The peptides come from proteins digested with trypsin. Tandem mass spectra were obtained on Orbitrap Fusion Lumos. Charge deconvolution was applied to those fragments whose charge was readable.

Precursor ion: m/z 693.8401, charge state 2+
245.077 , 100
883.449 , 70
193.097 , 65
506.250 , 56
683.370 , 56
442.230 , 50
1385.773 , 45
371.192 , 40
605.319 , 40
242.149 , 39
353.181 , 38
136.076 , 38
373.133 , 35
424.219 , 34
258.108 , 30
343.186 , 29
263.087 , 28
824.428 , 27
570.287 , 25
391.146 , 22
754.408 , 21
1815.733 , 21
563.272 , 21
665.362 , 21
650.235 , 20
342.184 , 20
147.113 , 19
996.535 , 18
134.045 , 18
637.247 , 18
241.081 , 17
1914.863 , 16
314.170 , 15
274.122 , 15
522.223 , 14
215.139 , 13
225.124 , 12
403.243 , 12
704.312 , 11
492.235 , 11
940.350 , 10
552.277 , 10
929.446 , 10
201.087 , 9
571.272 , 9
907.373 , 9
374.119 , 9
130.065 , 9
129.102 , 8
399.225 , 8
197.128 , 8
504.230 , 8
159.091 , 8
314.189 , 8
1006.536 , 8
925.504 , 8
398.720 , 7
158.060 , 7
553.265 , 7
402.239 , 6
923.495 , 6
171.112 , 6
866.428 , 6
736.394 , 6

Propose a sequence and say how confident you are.
ELQAQIAELQED - 0.99

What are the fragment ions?
ion	m/z
y1	134.045
internal AE	201.087
a2	215.139
b2-H2O	225.124
internal LQ	242.149
y2-H2O	245.077
internal QE	258.108
y2	263.087
internal IAE	314.170
b3-H2O	353.181
b3	371.192
y3-H2O	373.133
y3-NH3	374.119
y3	391.146
b4-H2O	424.219
b4	442.230
y4	504.230
b5-H2O	552.277
b5-NH3	553.265
b5	570.287
b6-H2O	665.362
b6	683.370
y6	704.312
b7-H2O	736.394
b7	754.408
b8-NH3	866.428
b8	883.449
b9	996.535

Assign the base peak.
m/z 245.077 corresponds to y2-H2O, i.e. the last 2 residues (ED), charge 1+ after loss of water.

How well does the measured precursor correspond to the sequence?
The m/z calculates to 693.8410, so the error is -1.3 ppm.

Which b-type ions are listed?
b3, b4, b5, b6, b7, b8 and b9.

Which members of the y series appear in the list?
y1, y2, y3, y4 and y6.